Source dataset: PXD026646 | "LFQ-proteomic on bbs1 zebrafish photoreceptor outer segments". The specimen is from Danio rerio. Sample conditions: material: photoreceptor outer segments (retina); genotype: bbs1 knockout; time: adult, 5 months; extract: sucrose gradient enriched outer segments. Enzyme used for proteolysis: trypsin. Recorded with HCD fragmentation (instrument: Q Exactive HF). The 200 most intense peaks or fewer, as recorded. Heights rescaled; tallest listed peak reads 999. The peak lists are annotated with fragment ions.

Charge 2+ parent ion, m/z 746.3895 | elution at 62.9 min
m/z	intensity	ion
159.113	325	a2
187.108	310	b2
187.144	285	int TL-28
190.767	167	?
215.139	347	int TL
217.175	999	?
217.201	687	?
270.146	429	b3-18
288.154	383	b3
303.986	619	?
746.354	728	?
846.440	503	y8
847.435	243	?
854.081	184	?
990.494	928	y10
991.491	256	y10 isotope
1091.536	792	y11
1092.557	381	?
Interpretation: SVTLTGSPDAIMTAK
Estimated confidence: probable, 90%
Formula: C63H110N16O23S; Precursor error: -0.4 ppm; Share of listed intensity explained: 53%; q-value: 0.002; Protein's organism: Danio rerio; Precursor neutral mass: 1490.764 Da; Residues whose order the peaks leave open: S1-V2, G6-S7, P8-K15